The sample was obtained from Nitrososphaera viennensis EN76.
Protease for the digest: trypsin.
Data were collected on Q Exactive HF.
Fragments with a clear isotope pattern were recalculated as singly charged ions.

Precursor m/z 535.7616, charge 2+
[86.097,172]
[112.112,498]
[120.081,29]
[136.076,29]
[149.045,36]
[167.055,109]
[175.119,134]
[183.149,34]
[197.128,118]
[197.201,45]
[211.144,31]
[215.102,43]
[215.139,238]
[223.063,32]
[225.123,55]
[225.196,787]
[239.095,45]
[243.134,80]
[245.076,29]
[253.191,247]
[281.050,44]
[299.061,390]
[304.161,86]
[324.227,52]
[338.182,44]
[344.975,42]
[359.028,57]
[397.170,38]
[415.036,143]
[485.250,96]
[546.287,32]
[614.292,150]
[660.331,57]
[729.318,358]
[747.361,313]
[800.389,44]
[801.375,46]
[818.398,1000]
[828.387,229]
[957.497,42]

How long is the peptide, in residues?
Residues: 8.

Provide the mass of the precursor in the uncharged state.
It is 1069.509 Da, since (m/z − 1.00728) × 2 gives that value.

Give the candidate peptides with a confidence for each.
  ELVDEFYR	99%

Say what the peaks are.
- 175.119: y1+
- 338.182: y2+
- 485.250: y3+
- 614.292: y4+
- 729.318: y5+
- 828.387: y6+
- 243.134: b2+
- 225.123: b2-H2O+
- 215.139: a2+
- 86.097: immonium L/I
- 120.081: immonium F
- 136.076: immonium Y

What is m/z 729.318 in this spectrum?
Peak m/z 729.318 -> y5+: the last 5 residues (DEFYR), charge 1+.

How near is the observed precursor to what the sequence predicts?
The calculated value is m/z 535.7613, and the resulting error is +0.6 ppm.

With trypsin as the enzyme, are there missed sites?
No missed cleavages.